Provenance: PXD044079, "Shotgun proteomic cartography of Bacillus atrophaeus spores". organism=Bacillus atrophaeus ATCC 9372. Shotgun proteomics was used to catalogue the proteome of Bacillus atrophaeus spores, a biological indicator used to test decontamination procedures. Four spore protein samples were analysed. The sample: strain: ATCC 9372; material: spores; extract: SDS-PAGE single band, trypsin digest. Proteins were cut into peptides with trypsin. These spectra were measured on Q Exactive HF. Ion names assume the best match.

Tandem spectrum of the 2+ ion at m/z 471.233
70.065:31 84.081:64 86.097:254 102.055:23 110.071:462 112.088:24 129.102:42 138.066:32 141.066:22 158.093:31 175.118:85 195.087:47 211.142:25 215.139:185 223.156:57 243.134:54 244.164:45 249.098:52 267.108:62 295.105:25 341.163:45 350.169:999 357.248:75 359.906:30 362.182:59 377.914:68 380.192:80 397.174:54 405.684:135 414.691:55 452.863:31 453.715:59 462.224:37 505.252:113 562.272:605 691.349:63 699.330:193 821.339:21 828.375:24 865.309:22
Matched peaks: [(175.118, "y1 +R"), (505.252, "y4 +GWS"), (562.272, "y5 +G"), (699.330, "y6 +H"), (350.169, "y6²⁺"), (828.375, "y7 +E"), (414.691, "y7²⁺"), (243.134, "b2 +LE"), (380.192, "b3 +H"), (158.093, "y1-NH3"), (341.163, "y6-H2O²⁺"), (405.684, "y7-H2O²⁺"), (362.182, "b3-H2O"), (215.139, "a2"), (462.224, "precursor-H2O²⁺"), (195.087, "internal HG"), (249.098, "internal EH-H2O"), (267.108, "internal EH"), (86.097, "imm(L/I)"), (102.055, "imm(E)"), (110.071, "imm(H)"), (112.088, "imm(R-NH3)")]
Possible identities:
- LEHGGWSR | 99%
Modified residues: none
Elemental formula: C41H60N14O12
Matched intensity: 83%
Backbone bonds with an ion: 5 of 7
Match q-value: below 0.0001
Organism: Bacillus atrophaeus
Neutral mass: 940.451 Da
Residues the ladder does not order: G5-S7